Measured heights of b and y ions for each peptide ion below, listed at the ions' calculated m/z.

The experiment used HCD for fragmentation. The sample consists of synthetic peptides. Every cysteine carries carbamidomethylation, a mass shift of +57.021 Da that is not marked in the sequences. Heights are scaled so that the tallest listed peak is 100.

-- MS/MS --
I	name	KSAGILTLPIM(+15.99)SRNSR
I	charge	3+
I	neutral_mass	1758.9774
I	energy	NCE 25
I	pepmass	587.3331
peak	MZ	Relative intensity	label
1	175.119	5	y1
2	216.134	13	b2
3	287.171	4	b3
4	344.193	2	b4
5	457.277	14	b5
6	488.753	7	y8++
7	545.295	9	y9++
8	570.361	9	b6
9	595.819	37	y10++
10	652.361	56	y11++
11	671.409	3	b7
12	708.903	9	y12++
13	737.414	17	y13++
14	772.932	43	y14++
15	816.448	100	y15++

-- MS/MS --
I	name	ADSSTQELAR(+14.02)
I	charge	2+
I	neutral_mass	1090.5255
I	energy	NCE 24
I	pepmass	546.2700
peak	MZ	Relative intensity	label
1	187.071	64	b2
2	189.135	23	y1
3	260.172	40	y2
4	274.103	38	b3
5	315.682	4	y5++
6	361.135	8	b4
7	366.206	26	y6++
8	373.256	41	y3
9	409.722	11	y7++
10	453.238	63	y8++
11	462.183	8	b5
12	502.298	76	y4
13	510.751	21	y9++
14	590.242	8	b6
15	630.357	99	y5
16	719.284	6	b7
17	731.405	100	y6
18	818.437	62	y7
19	832.368	6	b8
20	903.405	3	b9
21	905.469	70	y8
22	1020.496	6	y9

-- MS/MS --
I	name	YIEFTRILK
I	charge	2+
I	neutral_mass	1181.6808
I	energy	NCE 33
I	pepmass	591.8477
peak	MZ	Relative intensity	label
1	147.113	9	y1
2	260.197	4	y2
3	277.155	22	b2
4	373.281	2	y3
5	389.253	1	y6++
6	405.711	3	b6++
7	406.197	6	b3
8	453.774	6	y7++
9	510.316	9	y8++
10	529.382	3	y4
11	630.430	13	y5
12	777.498	33	y6
13	810.414	6	b6
14	906.541	100	y7
15	923.499	5	b7
16	1019.625	11	y8
17	1036.583	4	b8

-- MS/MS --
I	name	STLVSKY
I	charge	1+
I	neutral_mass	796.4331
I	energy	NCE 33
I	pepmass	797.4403
peak	MZ	Relative intensity	label
1	189.087	29	b2
2	302.171	100	b3
3	310.176	64	y2
4	397.208	83	y3
5	401.239	40	b4
6	488.271	17	b5
7	496.277	29	y4
8	609.361	14	y5

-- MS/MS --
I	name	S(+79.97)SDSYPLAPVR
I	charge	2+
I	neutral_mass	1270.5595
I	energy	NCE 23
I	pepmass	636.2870
peak	MZ	Relative intensity	label
1	175.119	3	y1
2	255.038	2	b2
3	326.711	2	y6++
4	370.065	2	b3
5	371.240	23	y3
6	408.242	2	y7++
7	442.277	9	y4
8	457.097	4	b4
9	555.361	3	y5
10	620.160	4	b5
11	652.414	100	y6
12	815.477	10	y7
13	901.334	2	b8
14	902.509	5	y8

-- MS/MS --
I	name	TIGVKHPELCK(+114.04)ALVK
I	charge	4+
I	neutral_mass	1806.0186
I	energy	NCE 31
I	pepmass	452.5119
peak	MZ	Relative intensity	label
1	147.113	85	y1
2	215.139	57	b2
3	246.181	47	y2
4	250.166	3	b5++
5	272.160	7	b3
6	359.265	34	y3
7	367.221	5	b7++
8	371.229	3	b4
9	391.222	7	y9+++
10	430.302	37	y4
11	431.743	12	b8++
12	488.285	5	b9++
13	512.629	100	y12+++
14	521.289	4	b13+++
15	531.636	85	y13+++
16	554.312	9	b14+++
17	568.300	8	b10++
18	569.331	8	y14+++
19	586.329	47	y9++
20	636.383	7	b6
21	654.858	16	y10++
22	672.440	14	y5
23	689.369	6	b11++
24	718.906	16	y11++
25	724.888	6	b12++
26	768.440	25	y12++
27	796.951	6	y13++
28	832.471	16	y6
29	945.555	15	y7
30	1074.598	3	y8
31	1171.650	9	y9